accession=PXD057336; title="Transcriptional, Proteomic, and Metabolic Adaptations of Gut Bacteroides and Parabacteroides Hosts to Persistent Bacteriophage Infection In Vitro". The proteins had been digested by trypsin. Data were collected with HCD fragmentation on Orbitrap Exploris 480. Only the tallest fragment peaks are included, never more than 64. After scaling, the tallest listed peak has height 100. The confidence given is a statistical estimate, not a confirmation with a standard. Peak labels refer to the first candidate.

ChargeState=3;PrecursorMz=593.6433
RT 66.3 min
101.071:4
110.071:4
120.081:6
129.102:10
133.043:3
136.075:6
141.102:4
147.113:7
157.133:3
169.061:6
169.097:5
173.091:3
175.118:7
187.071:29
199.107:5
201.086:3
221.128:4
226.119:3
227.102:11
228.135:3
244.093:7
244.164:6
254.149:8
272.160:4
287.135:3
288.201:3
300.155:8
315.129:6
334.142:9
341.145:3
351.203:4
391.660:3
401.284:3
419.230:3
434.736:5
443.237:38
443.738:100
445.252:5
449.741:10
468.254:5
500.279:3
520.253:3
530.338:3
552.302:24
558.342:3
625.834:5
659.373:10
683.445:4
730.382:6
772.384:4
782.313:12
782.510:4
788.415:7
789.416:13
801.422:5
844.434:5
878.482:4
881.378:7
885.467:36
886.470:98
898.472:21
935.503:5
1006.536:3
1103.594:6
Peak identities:
  101.071 a2
  110.071 immonium H
  120.081 immonium F
  175.118 y1
  244.093 b3
  287.135 a4
  288.201 y2
  315.129 b4
  468.254 y9^2
  552.302 y11^2
  625.834 y12^2
  878.482 y8
  935.503 y9
  1006.536 y10
  1103.594 y11
Putative peptide: AGDAITFPAGPEGAHVIR
Assignment confidence: fairly high, 90%
Modifications: none
Molecular formula: C79H123N23O24
Theoretical neutral mass: 1777.9111 Da
Explained intensity: 14%
Bonds covered: 9 of 17
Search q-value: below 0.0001
Protein's organism: Bacteroides intestinalis
Measured neutral mass: 1777.908 Da
Likely co-fragmented peptide: HLGPDM(ox)DVPAGDIGVGGR, charge 3, m/z 593.62; its peaks: y5 445.252, b5 520.253, y8 730.382, b7 782.313, y9 801.422, b8 881.378, y10 898.472